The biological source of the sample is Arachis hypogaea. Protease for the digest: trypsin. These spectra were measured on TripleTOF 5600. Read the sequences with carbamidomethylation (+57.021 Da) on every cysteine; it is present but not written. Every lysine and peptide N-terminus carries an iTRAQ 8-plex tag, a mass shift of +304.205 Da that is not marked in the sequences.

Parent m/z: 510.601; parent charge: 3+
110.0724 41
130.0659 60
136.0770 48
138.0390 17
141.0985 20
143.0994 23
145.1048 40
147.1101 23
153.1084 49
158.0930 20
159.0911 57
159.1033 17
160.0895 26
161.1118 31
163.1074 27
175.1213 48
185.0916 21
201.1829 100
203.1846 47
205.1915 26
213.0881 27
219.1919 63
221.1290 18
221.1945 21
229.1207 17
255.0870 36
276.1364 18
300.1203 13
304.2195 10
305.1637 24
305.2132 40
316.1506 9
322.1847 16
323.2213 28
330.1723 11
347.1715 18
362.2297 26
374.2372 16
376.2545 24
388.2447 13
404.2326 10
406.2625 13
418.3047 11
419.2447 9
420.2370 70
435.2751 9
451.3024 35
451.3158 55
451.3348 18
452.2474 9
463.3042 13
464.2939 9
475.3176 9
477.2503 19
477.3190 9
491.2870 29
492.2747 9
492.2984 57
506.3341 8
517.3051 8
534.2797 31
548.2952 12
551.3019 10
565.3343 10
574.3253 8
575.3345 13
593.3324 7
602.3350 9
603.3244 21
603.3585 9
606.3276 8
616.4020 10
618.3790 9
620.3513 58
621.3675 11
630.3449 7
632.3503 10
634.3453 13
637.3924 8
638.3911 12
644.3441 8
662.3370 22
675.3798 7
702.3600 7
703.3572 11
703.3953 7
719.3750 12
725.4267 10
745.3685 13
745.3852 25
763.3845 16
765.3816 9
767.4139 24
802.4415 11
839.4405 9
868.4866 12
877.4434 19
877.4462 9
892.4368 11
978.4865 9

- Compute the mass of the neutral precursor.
  First m/z − 1.00728, then × 3: 1528.781 Da.

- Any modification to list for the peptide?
  Affirmative: deamidation on N1.

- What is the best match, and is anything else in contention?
  N[Deamidated]GGQTFQAVFR
Confidence: near certain
Alternative assignments: nothing close

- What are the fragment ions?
  175.1213 (y_1), 322.1847 (y_2), 620.3513 (y_5), 767.4139 (y_6), 420.2370 (b_1), 534.2797 (b_3), 662.3370 (b_4), 763.3845 (b_5), 158.0930 (y_1-NH3), 305.1637 (y_2-NH3), 404.2326 (y_3-NH3), 603.3244 (y_5-NH3), 745.3852 (b_5-H2O), 892.4368 (b_6-H2O), 634.3453 (a_4), 347.1715 (internal FQA), 305.2132 (tag ion)